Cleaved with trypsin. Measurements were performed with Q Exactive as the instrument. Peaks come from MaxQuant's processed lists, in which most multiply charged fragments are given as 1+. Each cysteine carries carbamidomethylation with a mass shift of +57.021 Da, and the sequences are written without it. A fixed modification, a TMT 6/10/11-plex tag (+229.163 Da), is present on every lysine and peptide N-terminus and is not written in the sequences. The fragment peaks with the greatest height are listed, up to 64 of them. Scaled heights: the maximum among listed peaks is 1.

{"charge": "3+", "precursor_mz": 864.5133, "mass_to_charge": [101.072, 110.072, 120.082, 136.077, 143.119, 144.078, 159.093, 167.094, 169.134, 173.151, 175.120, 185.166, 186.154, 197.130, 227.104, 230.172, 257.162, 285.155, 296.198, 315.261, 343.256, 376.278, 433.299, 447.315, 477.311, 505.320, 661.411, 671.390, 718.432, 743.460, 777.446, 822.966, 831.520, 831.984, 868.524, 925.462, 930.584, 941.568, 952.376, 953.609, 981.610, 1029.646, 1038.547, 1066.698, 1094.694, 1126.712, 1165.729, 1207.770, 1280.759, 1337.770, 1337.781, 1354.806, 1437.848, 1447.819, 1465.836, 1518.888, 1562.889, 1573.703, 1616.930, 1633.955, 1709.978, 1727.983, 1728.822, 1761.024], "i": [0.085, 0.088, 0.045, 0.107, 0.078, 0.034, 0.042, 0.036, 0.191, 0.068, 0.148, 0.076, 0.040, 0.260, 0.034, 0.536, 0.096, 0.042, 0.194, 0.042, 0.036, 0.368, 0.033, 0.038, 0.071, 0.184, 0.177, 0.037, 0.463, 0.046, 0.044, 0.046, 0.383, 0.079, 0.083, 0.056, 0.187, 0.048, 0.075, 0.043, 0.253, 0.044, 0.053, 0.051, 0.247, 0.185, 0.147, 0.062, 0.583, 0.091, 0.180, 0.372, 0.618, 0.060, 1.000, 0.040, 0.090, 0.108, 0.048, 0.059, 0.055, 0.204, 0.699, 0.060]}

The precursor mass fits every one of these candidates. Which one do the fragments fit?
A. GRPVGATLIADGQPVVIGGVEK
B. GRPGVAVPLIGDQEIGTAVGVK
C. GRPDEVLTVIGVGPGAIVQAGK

A, i.e. GRPVGATLIADGQPVVIGGVEK. Matches among the b and y ions: 17 for A, 1 for B and 3 for C.

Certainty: 99%
Peak labels:
376.278	y(1)+
505.320	y(2)+
661.411	y(4)+
718.432	y(5)+
831.520	y(6)+
930.584	y(7)+
1029.646	y(8)+
1126.712	y(9)+
868.524	b(7)+
981.610	b(8)+
1094.694	b(9)+
1165.729	b(10)+
1280.759	b(11)+
1337.770	b(12)+
1465.836	b(13)+
1562.889	b(14)+
1761.024	b(16)+
1447.819	b(13)-H2O+
822.966	b(15)-NH3++
953.609	a(8)+
1066.698	a(9)+
1437.848	a(13)+
169.134	internal PV-CO
197.130	internal PV
296.198	internal PVV
101.072	Q immonium
230.172	cleaved tag